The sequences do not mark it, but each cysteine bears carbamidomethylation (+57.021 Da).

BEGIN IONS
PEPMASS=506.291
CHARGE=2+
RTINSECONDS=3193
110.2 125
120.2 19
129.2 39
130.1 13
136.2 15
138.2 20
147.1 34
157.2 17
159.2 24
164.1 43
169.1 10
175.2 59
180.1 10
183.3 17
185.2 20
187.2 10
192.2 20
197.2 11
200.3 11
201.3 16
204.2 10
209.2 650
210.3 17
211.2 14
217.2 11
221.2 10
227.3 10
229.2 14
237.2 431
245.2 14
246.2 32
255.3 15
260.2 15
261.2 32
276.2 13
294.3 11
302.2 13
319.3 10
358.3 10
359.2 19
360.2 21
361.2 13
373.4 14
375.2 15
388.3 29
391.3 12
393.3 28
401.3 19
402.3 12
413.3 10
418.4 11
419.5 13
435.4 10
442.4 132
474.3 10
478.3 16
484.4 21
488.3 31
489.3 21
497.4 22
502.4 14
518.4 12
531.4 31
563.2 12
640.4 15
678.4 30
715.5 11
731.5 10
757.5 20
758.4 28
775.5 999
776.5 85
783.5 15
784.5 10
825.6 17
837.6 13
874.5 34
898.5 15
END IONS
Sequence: HVPFGVTVR
Match probability: 99%
Modified residues: none
Ions assigned: 175.2 -> y1+ | 209.2 -> a2+ | 237.2 -> b2+ | 388.3 -> y7++ | 497.4 -> precursor-H2O++ | 531.4 -> y5+ | 678.4 -> y6+ | 757.5 -> y7-H2O+ | 758.4 -> y7-NH3+ | 775.5 -> y7+ | 776.5 -> y7+ isotope | 874.5 -> y8+

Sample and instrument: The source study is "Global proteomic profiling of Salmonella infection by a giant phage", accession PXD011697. Sample species: Salmonella phage SPN3US. Proteins were cut into peptides with trypsin. Spectra were acquired on Orbitrap Fusion Lumos. Fragments were measured at unit resolution, so match them within 0.5 m/z.